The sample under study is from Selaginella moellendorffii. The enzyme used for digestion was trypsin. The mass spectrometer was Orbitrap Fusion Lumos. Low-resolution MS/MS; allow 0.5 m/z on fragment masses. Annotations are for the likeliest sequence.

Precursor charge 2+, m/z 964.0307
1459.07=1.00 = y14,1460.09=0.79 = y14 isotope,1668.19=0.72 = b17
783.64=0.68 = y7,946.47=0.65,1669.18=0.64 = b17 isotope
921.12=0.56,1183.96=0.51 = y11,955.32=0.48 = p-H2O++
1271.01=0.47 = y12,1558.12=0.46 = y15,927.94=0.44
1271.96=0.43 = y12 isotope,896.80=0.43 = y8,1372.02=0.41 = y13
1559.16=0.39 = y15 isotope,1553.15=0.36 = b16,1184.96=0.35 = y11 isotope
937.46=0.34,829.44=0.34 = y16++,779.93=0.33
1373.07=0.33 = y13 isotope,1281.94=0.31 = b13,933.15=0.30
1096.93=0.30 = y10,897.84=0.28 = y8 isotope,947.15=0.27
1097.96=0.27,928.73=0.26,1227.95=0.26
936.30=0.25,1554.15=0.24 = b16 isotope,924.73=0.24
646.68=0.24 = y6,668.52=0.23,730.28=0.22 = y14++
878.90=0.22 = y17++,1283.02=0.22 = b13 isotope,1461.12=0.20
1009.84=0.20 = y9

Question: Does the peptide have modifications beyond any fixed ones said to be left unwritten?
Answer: No, none.

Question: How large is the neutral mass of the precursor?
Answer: Using (m/z − 1.00728) × 2, the mass is 1926.047 Da.

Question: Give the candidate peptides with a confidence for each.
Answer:
1) GNVVVSTSSSLLHTAVDLK	0.99

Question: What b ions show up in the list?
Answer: b13, b16 and b17.

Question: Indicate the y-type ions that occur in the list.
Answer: y6, y7, y8, y9, y10, y11, y12, y13, y14, y15, y16 and y17.

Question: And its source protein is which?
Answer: 5-methyltetrahydropteroyltriglutamate--homocysteine S-methyltransferase (SELMODRAFT_171028, D8RFL9), residues 321 to 339; it is shared, with other genes numbering 1.